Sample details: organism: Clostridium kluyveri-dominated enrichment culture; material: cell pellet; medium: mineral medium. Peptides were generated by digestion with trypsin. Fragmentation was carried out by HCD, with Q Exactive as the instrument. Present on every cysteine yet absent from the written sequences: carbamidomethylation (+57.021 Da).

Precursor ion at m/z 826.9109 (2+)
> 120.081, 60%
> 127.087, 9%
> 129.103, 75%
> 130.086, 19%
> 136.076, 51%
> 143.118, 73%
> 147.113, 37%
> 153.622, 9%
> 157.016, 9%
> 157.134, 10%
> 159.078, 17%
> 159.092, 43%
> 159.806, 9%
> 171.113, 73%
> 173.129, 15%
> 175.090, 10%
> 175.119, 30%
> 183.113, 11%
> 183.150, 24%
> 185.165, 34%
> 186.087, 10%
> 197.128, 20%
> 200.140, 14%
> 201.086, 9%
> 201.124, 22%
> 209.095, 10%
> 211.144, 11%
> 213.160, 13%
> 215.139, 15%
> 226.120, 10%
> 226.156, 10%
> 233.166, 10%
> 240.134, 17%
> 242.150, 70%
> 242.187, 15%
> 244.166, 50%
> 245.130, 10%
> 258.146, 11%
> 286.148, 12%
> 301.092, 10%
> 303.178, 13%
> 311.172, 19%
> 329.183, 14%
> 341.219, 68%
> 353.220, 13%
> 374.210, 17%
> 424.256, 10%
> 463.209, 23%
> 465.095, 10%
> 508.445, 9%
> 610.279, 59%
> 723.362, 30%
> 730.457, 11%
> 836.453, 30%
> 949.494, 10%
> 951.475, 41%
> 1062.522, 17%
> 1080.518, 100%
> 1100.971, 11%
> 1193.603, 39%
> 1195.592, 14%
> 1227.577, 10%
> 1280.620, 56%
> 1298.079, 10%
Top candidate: GLAMSIEDLIFCQR
Probability: 0.99
Modified residues: only the fixed ones | Calculated monoisotopic mass: 1651.8062 Da | Explained intensity: 44% | Cleavages seen: 11 of 13 | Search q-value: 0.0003 | Precursor neutral mass: 1651.807 Da
Assignments: 120.081 immonium F | 143.118 a2 | 171.113 b2 | 173.129 int(SI-CO) | 175.119 y1 | 183.113 int(SI-H2O) | 201.124 int(SI) | 242.150 b3 | 286.148 y2-NH3 | 303.178 y2 | 463.209 y3 | 610.279 y4 | 723.362 y5 | 836.453 y6 | 951.475 y7 | 1080.518 y8 | 1193.603 y9